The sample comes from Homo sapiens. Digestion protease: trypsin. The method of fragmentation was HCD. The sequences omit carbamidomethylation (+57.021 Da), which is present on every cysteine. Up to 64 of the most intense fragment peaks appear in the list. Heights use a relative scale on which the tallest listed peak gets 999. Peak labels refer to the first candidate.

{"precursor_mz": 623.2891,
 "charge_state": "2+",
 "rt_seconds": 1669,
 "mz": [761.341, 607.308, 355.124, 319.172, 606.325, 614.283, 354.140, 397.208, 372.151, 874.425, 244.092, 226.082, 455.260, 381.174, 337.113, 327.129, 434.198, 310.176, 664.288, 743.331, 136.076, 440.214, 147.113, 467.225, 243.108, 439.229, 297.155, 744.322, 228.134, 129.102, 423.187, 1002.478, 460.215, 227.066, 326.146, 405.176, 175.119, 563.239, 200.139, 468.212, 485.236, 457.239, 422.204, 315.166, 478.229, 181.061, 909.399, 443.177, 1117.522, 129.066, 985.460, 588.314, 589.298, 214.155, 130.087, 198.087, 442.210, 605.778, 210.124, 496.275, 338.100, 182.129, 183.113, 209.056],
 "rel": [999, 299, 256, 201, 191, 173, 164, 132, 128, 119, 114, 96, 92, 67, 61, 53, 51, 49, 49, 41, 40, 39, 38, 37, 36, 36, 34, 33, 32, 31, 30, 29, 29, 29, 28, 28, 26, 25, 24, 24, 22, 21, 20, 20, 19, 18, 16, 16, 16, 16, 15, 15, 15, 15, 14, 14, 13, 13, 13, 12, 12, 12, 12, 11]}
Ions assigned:
175.119: y1
319.172: y3
434.198: y4
563.239: y5
664.288: y6
761.341: y7
381.174: y7^2
874.425: y8
1002.478: y9
244.092: b2
372.151: b3
485.236: b4
743.331: y7-H2O
985.460: y9-NH3
226.082: b2-H2O
227.066: b2-NH3
354.140: b3-H2O
355.124: b3-NH3
467.225: b4-H2O
468.212: b4-NH3
909.399: b8-H2O
457.239: a4
614.283: precursor-H2O^2
443.177: PTED internal
Proposed peptide: QN(+0.98)QIPTEDGSR
Chance of being right: 0.90
Other contenders: Q(+0.98)NQIPTEDGSR - 0.05
The fragments leave the site open.
Elemental formula: C49H80N16O22
Mass error: +0.3 ppm
Cleavages seen: 8 of 10
Protein match: Actin-histidine N-methyltransferase (SETD3, Q86TU7)
Residues: 255-265
Measured neutral mass: 1244.564 Da